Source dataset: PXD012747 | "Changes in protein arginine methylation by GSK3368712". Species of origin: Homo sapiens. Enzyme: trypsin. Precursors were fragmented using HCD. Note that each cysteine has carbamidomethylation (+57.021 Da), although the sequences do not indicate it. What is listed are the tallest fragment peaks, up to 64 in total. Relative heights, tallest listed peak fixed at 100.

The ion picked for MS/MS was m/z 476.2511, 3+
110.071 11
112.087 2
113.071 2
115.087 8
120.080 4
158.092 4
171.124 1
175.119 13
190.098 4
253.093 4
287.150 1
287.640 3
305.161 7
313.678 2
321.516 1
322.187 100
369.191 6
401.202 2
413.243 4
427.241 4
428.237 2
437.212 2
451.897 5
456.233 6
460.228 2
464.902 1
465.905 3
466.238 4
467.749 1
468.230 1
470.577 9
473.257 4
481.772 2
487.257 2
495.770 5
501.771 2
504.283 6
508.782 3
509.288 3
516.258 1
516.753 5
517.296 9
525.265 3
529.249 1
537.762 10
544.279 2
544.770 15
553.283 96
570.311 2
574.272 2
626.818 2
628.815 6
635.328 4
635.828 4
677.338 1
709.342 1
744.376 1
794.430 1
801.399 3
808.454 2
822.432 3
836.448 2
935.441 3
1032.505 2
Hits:
#1 R(me)GGGGGR(me)GGLHDFR (confidence 90%)
Calculated monoisotopic mass: 1425.7338 Da
Precursor mass error: -1.6 ppm
Explained intensity: 72%
Bond coverage: 8 of 13
Protein match: Splicing factor, proline- and glutamine-rich (SFPQ, P23246)
Protein positions: 19-32
Organism: Homo sapiens
Measured neutral mass: 1425.731 Da
Order not fixed by the main ion series: G9-L10
Peak assignments: 175.119 = y1, 322.187 = y2, 437.212 = y3, 574.272 = y4, 287.640 = y4++, 744.376 = y6, 801.399 = y7, 401.202 = y7++, 628.815 = y13++, 456.233 = b6, 313.678 = b7++, 427.241 = b10++, 495.770 = b11++, 553.283 = b12++, 626.818 = b13++, 158.092 = y1-NH3, 305.161 = y2-NH3, 836.448 = b10-NH3, 487.257 = b11-NH3++, 544.279 = b12-H2O++, 544.770 = b12-NH3++, 428.237 = a6, 470.577 = prec-NH3+++, 253.093 = int. HD, 110.071 = imm H, 112.087 = imm R-NH3, 120.080 = imm F